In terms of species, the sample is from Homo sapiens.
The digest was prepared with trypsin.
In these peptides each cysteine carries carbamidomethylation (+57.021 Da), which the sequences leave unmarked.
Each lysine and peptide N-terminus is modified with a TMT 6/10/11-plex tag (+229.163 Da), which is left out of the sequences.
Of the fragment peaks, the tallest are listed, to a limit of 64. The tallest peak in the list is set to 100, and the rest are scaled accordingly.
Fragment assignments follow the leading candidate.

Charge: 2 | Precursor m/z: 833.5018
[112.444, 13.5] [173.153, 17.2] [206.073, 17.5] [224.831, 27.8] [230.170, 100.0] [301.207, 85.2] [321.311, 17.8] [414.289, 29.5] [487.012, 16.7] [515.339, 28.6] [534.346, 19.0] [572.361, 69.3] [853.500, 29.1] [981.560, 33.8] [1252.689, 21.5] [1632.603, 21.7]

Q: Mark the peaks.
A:
y3 534.346
y6 853.500
y7 981.560
b1 301.207
b2 414.289
b3 515.339
b4 572.361
intact tag 230.170

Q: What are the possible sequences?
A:
- AITGIQAFTASK [0.99]